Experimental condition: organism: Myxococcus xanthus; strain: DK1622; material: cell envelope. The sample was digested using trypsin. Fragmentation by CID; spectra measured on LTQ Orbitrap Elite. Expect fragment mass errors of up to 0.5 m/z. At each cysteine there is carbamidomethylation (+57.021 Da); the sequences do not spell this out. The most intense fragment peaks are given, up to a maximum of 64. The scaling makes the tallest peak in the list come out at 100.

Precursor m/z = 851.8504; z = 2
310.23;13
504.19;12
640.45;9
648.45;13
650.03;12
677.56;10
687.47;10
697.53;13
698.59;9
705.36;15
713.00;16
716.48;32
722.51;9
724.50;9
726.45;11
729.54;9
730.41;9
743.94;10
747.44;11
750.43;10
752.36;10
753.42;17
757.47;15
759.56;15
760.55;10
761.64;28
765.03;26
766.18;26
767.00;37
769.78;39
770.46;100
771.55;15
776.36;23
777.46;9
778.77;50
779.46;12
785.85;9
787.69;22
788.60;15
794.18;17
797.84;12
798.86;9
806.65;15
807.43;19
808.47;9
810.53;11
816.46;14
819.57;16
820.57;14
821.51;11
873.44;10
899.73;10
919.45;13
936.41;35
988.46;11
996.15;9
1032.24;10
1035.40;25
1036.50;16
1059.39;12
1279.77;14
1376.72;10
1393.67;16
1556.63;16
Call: FSDGNFVCHQSNYQ, 0.98
Modified residues: only the fixed ones; Molecular formula: C73H99N21O25S; Monoisotopic mass: 1701.6842 Da; Precursor error: +1.2 ppm; Explained intensity: 25%; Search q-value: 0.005; Source protein: Uncharacterized protein (MXAN_4860, Q1D2V4); Location: 309-322; Observed mass: 1701.686 Da; Specificity: one end was not made by the enzyme
Assignments: 310.23 [y2] | 504.19 [b5-NH3] | 677.56 [y11++] | 769.78 [b13-H2O++ or y13-H2O++] | 776.36 [y6] | 777.46 [y6 isotope] | 778.77 [y13++ or b13++] | 936.41 [y7] | 1035.40 [y8] | 1036.50 [y8 isotope] | 1393.67 [b12] | 1556.63 [b13]